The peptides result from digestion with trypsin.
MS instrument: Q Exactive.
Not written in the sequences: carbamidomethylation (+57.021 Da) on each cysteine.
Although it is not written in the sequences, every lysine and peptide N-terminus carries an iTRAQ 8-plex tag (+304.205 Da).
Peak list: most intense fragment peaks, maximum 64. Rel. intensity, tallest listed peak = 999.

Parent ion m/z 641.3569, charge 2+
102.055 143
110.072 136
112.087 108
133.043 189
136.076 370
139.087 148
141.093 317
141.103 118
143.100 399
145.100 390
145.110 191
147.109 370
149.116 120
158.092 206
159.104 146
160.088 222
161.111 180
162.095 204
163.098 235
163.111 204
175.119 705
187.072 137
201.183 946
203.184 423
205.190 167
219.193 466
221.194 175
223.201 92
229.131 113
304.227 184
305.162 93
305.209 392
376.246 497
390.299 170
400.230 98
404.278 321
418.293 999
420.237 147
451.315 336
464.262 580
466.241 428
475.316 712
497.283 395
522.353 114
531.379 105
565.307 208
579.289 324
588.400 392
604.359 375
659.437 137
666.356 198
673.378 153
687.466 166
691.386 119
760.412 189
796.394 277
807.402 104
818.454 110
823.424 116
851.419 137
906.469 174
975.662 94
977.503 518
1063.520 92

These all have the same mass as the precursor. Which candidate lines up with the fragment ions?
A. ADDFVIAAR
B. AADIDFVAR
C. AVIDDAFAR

C
Per candidate, the matched b and y ions number 3 for A, 3 for B and 9 for C.

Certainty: confident
Fragment annotation: b2 at 475.316; y1 at 175.119; y4 at 464.262; b1 at 376.246; b3 at 588.400; y5 at 579.289; y1-NH3 at 158.092; y8 at 906.469; y2-NH3 at 229.131; b5 at 818.454; R-NH3 immonium at 112.087; y7 at 807.402